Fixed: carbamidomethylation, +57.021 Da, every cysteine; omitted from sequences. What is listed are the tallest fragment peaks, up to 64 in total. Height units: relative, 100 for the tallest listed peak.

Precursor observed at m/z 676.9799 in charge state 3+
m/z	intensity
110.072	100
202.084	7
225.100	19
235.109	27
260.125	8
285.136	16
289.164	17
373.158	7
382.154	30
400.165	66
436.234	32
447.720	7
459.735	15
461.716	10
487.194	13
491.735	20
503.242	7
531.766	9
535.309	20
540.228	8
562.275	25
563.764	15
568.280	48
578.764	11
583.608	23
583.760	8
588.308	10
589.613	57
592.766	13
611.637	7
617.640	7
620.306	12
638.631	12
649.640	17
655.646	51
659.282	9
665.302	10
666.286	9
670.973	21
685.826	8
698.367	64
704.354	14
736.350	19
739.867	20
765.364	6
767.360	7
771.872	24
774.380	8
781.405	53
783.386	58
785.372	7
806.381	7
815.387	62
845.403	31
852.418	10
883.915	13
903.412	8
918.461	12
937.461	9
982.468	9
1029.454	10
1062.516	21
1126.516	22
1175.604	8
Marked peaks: [(289.164, "y3 +GGR"), (436.234, "y4 +F"), (535.309, "y5 +V"), (698.367, "y6 +Y"), (845.403, "y7 +M[+15.9949]"), (982.468, "y8 +H"), (491.735, "y8++"), (1126.516, "y10 +GS"), (563.764, "y10++"), (620.306, "y11++ +L"), (685.826, "y12++ +M"), (736.350, "y13++ +T"), (771.872, "y14++ +A"), (815.387, "y15++ +S"), (883.915, "y16++ +H"), (589.613, "y16+++"), (638.631, "y17+++ +F"), (400.165, "b3 +DFH"), (487.194, "b4 +S"), (659.282, "b6 +AT"), (903.412, "b8 +ML"), (592.766, "b11++ +GSH"), (666.286, "b12++ +M[+15.9949]"), (781.405, "y7-CH4SO"), (918.461, "y8-CH4SO"), (459.735, "y8-CH4SO++"), (1062.516, "y10-CH4SO"), (531.766, "y10-CH4SO++"), (1175.604, "y11-CH4SO"), (588.308, "y11-CH4SO++"), (704.354, "y13-CH4SO++"), (739.867, "y14-CH4SO++"), (783.386, "y15-CH4SO++"), (806.381, "y15-H2O++"), (382.154, "b3-H2O"), (540.228, "b5-H2O"), (1029.454, "b10-H2O"), (583.760, "b11-H2O++"), (235.109, "a2"), (655.646, "p-CH4SO+++"), (670.973, "p-H2O+++"), (225.100, "HS internal"), (260.125, "SAT internal"), (285.136, "FH internal"), (110.072, "imm. H")]
Proposed peptide: DFHSATMLGSHM[+15.9949]YVFGGR (very high, 99%)
Modifications: oxidation on M12; Formula: C89H129N25O26S2; Calculated mass: 2027.8982 Da; Precursor mass error: +9.7 ppm; Bonds covered: 14 of 17; Precursor neutral mass: 2027.918 Da

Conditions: The sample material stems from Homo sapiens. The digestion used trypsin. Fragmentation technique: HCD.